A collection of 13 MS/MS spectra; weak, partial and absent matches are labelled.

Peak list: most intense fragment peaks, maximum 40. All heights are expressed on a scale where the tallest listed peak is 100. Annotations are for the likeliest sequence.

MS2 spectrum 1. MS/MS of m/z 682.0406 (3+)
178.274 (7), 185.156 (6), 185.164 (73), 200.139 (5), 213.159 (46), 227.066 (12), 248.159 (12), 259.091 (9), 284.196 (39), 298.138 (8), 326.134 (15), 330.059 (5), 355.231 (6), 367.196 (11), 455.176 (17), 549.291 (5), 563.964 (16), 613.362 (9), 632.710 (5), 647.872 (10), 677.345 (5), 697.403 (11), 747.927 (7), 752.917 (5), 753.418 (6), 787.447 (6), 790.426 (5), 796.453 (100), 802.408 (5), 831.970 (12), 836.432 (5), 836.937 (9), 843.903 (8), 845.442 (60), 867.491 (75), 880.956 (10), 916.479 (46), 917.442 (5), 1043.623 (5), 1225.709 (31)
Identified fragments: y2 +TK = 248.159 | y5 +TAE = 549.291 | y6 +Q = 677.345 | y7 +L = 790.426 | y11 = 1225.709 | y11^2 = 613.362 | y15^2 = 845.442 | y16^2 +A = 880.956 | b2 +LV = 213.159 | b3 +A = 284.196 | b4 +A = 355.231 | y12-98^2 = 647.872 | y13-98^2 = 697.403 | y14-98^2 = 747.927 | y15-98^2 = 796.453 | y15-18^2 = 836.432 | y15-17^2 = 836.937 | y16-98^2 = 831.970 | y17-98^2 = 867.491 | b11-98 = 1043.623 | a2 = 185.164
Peptide: LVAAPTVS[Phospho]PPKILQTAETK [high]

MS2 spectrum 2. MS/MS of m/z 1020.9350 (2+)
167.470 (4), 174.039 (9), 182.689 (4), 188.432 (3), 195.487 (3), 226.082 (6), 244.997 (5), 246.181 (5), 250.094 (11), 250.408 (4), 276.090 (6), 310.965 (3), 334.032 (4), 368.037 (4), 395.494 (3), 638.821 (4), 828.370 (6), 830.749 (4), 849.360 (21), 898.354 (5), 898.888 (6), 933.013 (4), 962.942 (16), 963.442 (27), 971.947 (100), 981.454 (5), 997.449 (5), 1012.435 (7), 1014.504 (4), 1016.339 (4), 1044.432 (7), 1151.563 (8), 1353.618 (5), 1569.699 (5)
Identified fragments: nothing assigned
Peptide: no confident match

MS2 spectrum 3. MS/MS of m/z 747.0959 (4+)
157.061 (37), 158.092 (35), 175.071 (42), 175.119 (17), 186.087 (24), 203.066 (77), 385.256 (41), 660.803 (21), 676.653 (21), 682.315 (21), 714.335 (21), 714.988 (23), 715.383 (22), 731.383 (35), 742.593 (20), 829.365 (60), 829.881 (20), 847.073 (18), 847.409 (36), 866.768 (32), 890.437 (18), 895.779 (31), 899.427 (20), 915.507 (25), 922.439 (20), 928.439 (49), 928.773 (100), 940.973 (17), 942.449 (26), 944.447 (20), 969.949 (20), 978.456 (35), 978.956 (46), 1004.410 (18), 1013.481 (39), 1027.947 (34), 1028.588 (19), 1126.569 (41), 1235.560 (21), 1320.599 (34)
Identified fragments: nothing assigned
Peptide: not identified

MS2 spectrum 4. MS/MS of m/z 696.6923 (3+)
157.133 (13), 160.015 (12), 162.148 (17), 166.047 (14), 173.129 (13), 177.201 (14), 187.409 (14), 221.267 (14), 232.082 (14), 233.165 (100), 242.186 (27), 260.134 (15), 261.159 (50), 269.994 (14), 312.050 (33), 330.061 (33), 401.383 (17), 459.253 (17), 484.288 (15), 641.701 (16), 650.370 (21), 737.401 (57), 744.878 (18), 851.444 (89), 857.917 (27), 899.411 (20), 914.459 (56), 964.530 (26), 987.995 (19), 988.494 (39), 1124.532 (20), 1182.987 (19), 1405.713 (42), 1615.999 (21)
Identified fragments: y6 = 650.370 | y7 +S = 737.401 | y8 +N = 851.444 | y9 +I = 964.530 | y13 = 1405.713 | y15^2 +KT[Phospho] = 857.917 | y16^2 +I = 914.459 | y17^2 +F = 987.995 | b2 +LF = 261.159 | b9 = 1124.532 | y14-98^2 = 744.878 | a2 = 233.165 | internal IK = 242.186 | y17^2 isotope = 988.494
Peptide: LFIKT[Phospho]PQDTINSTSTLTK [fairly high]

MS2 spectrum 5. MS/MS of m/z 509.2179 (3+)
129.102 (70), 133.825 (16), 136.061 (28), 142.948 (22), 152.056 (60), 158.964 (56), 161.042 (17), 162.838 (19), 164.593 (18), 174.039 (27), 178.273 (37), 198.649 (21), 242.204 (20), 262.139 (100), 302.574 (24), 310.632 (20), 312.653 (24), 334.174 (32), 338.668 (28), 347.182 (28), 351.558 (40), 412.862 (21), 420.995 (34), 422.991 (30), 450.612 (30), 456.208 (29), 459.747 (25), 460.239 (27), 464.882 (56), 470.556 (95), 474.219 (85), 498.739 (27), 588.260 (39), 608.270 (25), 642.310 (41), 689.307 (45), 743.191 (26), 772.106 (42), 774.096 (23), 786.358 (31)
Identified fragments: nothing assigned
Peptide: none found

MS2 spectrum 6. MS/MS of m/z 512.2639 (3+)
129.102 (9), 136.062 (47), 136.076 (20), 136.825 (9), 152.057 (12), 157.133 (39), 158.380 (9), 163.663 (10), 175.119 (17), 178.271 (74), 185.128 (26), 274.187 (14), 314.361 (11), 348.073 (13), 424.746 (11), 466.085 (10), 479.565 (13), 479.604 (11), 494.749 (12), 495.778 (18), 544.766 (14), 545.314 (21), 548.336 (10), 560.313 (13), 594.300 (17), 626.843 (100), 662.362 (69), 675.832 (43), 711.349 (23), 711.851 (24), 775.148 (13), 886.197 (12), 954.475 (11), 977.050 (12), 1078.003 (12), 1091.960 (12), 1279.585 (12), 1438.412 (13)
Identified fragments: y1 +R = 175.119 | y2 +V = 274.187 | y8^2 = 544.766 | y9^2 +V = 594.300 | y10^2 +Y = 675.832 | y11^2 +A = 711.349 | b2 +IA = 185.128 | y8-98^2 = 495.778 | y9-98^2 = 545.314 | y10-98^2 = 626.843 | y11-98^2 = 662.362 | a2 = 157.133 | precursor-98^3 = 479.604 | imm Y = 136.076 | y11^2 isotope = 711.851
Peptide: IAYVYRAS[Phospho]KEVR [high]

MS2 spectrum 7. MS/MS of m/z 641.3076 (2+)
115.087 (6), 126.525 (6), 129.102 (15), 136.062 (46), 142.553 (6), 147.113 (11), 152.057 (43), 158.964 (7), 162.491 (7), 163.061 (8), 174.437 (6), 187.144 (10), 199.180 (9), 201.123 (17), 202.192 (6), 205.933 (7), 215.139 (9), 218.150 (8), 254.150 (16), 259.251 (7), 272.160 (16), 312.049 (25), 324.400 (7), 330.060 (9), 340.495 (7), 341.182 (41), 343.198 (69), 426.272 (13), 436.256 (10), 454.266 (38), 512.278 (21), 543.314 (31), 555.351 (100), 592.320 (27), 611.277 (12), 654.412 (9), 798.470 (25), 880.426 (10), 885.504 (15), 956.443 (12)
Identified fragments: nothing assigned
Peptide: unknown

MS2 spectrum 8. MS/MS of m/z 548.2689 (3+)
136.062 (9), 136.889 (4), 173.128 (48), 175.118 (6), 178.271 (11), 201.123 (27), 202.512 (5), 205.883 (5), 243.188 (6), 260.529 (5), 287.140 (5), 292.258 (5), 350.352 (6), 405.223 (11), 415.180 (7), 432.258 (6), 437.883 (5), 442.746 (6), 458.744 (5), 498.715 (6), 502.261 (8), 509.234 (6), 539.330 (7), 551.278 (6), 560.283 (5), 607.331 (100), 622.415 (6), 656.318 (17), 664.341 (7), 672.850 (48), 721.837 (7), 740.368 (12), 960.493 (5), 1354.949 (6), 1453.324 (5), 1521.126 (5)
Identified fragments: y1 +R = 175.118 | y10^2 = 656.318 | y10^3 = 437.883 | y11^2 +M = 721.837 | b2 +SI = 201.123 | y7-98^2 = 458.744 | y8-98^2 = 502.261 | y10-98^2 = 607.331 | y11-98^2 = 672.850 | a2 = 173.128
Peptide: SIMPLSHHES[Phospho]IRR [medium]; else SIMPLS[Phospho]HHESIRR [very low]

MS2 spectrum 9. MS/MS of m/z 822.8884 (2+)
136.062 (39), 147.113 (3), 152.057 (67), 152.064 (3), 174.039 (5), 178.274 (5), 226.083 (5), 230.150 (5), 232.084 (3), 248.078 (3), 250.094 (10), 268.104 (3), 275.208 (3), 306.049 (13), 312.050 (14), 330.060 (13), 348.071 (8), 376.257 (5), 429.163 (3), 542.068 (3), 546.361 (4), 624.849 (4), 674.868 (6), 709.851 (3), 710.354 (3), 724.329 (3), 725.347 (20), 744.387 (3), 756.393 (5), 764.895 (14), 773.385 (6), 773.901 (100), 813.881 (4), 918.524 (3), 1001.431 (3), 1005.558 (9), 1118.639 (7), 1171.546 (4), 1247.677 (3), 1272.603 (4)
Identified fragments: y1 +K = 147.113 | y2 +K = 275.208 | y3 +T = 376.257 | y5 +AV = 546.361 | y8 +KED = 918.524 | y9 +S = 1005.558 | y10 +L = 1118.639 | y11 +E = 1247.677 | y12^2 +T = 674.868 | b4-98 = 429.163 | b9-98 = 1001.431 | b11-98 = 1171.546 | b12-98 = 1272.603 | precursor-98^2 = 773.901 | precursor-18^2 = 813.881
Peptide: S[Phospho]ETELSKEDAVTKK [high]

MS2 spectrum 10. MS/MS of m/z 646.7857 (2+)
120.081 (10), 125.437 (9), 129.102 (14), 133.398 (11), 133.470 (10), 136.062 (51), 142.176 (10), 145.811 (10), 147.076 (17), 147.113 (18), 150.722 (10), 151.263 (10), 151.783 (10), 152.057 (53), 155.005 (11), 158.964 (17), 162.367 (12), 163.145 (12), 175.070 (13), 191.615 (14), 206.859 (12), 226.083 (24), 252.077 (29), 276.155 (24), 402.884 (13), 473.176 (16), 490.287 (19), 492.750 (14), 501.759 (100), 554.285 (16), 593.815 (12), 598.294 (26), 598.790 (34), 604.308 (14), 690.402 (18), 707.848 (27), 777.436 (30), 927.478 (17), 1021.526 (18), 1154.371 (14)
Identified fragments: y1 +K = 147.113 | y2 +E = 276.155 | y4 +TL = 490.287 | y6 +SI = 690.402 | y7 +S = 777.436 | b2 +SS = 175.070 | y1-18 = 129.102 | y11-98^2 = 554.285 | a2 = 147.076
Peptide: SSSS[Phospho]SSSITLEK [low]; else SSS[Phospho]SSSSITLEK [low]; else SSSSS[Phospho]SSITLEK [very low]

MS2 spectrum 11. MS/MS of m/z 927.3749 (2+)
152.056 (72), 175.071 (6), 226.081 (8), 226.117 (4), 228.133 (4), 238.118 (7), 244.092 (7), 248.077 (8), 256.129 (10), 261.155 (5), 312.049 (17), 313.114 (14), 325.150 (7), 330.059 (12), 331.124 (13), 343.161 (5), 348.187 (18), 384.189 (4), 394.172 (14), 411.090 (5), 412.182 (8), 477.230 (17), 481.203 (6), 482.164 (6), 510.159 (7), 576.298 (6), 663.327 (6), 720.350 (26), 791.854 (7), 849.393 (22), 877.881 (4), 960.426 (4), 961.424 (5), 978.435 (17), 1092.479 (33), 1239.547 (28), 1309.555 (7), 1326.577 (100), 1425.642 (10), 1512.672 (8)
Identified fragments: y2 +NK = 261.155 | y3 +S = 348.187 | y4 +E = 477.230 | y5 +V = 576.298 | y6 +S = 663.327 | y7 +G = 720.350 | y8 +E = 849.393 | y9 +E = 978.435 | y10 +N = 1092.479 | y11 +F = 1239.547 | y12 +S = 1326.577 | y13 +V = 1425.642 | y14 +S = 1512.672 | b2 +SS = 175.071 | y9-18 = 960.426 | y9-17^2 = 481.203 | y12-17 = 1309.555 | b3-98 = 244.092 | b4-98 = 331.124 | b4-18 = 411.090 | b5-18 = 510.159 | y9-18 isotope = 961.424
Peptide: SSS[Phospho]SVSFNEEGSVESNK [medium]; else SS[Phospho]SSVSFNEEGSVESNK [very low]; else S[Phospho]SSSVSFNEEGSVESNK [very low]

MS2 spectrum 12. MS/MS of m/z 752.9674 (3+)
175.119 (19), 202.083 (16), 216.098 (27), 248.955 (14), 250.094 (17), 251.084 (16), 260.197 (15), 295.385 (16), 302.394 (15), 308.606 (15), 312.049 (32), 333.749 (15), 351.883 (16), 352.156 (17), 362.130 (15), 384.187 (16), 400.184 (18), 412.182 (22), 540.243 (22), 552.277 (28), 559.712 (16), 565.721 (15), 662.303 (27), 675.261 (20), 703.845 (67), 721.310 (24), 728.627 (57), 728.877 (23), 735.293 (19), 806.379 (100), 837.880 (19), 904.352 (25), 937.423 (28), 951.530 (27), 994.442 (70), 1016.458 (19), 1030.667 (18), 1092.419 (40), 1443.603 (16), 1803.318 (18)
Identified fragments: nothing assigned
Peptide: none found

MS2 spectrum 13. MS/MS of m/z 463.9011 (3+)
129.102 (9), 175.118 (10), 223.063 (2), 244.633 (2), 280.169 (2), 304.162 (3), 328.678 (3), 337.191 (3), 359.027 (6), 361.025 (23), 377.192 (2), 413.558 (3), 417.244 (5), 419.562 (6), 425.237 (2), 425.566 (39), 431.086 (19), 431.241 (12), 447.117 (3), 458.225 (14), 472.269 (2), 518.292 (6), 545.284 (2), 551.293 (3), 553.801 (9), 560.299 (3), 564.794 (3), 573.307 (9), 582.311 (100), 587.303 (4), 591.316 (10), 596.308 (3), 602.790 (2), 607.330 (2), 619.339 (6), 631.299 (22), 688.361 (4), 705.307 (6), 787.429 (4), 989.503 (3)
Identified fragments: y1 +R = 175.118 | y2 +E = 304.162 | y3 +L = 417.244 | y4 +T = 518.292 | y5 +T = 619.339 | y9^2 = 602.790 | y10^2 +G = 631.299 | y6-98 = 688.361 | y7-98 = 787.429 | y8-98^2 = 472.269 | y9-98^2 = 553.801 | y10-98^2 = 582.311 | b4-17^2 = 244.633 | b6-98^2 = 337.191 | precursor-98^3 = 431.241 | precursor-17^3 = 458.225 | internal GYR = 377.192
Peptide: KGYRVS[Phospho]TTLER [high]

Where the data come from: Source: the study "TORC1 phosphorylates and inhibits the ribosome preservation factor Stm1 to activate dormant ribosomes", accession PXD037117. Species listed for the study: Saccharomyces cerevisiae and Homo sapiens. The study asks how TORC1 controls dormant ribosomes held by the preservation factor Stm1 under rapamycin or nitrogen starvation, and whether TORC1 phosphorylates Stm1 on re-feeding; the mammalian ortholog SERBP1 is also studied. Source instrument: Orbitrap Fusion Lumos.